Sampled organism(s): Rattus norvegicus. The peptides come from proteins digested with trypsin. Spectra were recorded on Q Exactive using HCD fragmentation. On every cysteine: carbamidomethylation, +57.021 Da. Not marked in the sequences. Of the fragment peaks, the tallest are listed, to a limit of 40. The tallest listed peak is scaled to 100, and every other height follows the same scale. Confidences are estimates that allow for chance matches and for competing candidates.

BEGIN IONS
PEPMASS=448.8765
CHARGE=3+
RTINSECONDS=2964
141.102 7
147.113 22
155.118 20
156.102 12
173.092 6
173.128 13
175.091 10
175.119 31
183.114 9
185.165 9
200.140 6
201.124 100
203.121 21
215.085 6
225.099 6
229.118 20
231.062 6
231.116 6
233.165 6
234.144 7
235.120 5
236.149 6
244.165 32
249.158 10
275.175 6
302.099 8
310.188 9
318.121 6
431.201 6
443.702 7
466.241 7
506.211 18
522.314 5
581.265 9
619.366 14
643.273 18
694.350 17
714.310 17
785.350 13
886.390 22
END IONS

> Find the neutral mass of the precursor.
With 1.00728 as the proton mass, (m/z − 1.00728) × 3 = 1343.608 Da.

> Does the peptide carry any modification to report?
The answer is no.

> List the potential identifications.
1) DIVMTAAHCNGR [high]

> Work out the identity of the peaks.
201.124: a2
175.119: y1
886.390: y8
203.121: internal VM-CO
229.118: b2
643.273: y5
506.211: y4
714.310: y6
785.350: y7
443.702: y8++
173.092: internal TA
231.116: internal VM

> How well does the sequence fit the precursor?
Error +0.2 ppm vs. calculated m/z 448.8764.